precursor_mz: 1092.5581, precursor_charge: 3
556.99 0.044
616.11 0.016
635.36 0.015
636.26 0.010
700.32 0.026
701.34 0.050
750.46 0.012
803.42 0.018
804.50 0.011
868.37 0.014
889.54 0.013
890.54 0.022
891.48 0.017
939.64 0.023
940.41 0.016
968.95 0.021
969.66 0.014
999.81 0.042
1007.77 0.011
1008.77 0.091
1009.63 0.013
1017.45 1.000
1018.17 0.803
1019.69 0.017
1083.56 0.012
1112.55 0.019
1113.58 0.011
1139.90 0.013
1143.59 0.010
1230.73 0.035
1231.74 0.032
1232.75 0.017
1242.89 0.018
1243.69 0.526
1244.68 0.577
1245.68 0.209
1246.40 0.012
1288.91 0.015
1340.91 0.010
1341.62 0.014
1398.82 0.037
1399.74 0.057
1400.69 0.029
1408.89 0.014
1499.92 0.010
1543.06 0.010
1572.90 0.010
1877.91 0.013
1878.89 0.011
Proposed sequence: (tmt)-ENLDPSNLMPPPNQTPAPDQPFALSTVR [good, 90%]
PTMs: a TMT 6/10/11-plex tag on the N-terminus
Molecular formula: C141[13C]4H228N37[15N]O46S
Calculated monoisotopic mass: 3274.6495 Da
Error: +0.9 ppm
Share of listed intensity explained: 47%
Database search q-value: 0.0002
Taxon: Homo sapiens
Measured neutral mass: 3274.652 Da
Stretches of unproven order: E1-D4, P5-L8, P11-T15, P16-A17, P18-Q20, P21-R28
Fragment annotation:
m/z 556.99: b8²⁺
m/z 700.32: y13²⁺
m/z 701.34: b4
m/z 890.54: y8
m/z 939.64: b15²⁺
m/z 968.95: y18²⁺
m/z 1008.77: y19-NH3²⁺
m/z 1017.45: y19²⁺
m/z 1230.73: y11
m/z 1231.74: y11+i
m/z 1243.69: b9
m/z 1398.82: y13

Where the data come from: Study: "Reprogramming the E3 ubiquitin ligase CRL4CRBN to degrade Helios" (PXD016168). Organism: Homo sapiens. Conditions of this sample: run type: fraction series; strain: Jurkat; material: cells; health: T-cell acute lymphoblastic leukemia cell line; time: 4 hours; tmt channels: vehicle (DMSO) x3, ALV1 1 µM, ALV2 1 µM; fraction: 22. Peptides were produced with trypsin as the protease. Fragmentation was carried out by CID, with Orbitrap Fusion Lumos as the instrument. The fragment scans are low resolution (about ±0.5 m/z).